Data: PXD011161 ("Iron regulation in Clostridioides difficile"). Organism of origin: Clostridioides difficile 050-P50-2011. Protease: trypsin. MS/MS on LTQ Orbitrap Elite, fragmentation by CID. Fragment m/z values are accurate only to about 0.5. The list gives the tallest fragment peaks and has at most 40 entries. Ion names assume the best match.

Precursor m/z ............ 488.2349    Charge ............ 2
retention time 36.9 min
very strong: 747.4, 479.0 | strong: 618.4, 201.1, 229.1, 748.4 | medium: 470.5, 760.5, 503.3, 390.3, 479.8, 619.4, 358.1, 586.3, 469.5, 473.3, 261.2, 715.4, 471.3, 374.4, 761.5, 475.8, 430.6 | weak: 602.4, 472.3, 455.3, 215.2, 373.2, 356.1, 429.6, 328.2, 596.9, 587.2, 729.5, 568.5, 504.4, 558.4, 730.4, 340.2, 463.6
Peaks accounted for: [(261.2, "y2 +NK"), (390.3, "y3 +E"), (503.3, "y4 +I"), (618.4, "y5 +D"), (747.4, "y6 +E"), (229.1, "b2 +DL"), (358.1, "b3 +E"), (473.3, "b4 +D"), (586.3, "b5 +I"), (715.4, "b6 +E"), (373.2, "y3-NH3"), (340.2, "b3-H2O"), (455.3, "b4-H2O"), (201.1, "a2"), (479.0, "precursor-H2O 2+"), (504.4, "y4 isotope"), (587.2, "b5 isotope"), (619.4, "y5 isotope"), (748.4, "y6 isotope")]
Rank 1: DLEDIENK
Conf.: 0.99
Modified residues: none; Elemental formula: C40H66N10O18; Theoretical neutral mass: 974.4557 Da; Explained intensity: 75%; Bond coverage: 5 of 7; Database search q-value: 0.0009; Precursor neutral mass: 974.455 Da; Residues whose order the peaks leave open: D1-L2, N7-K8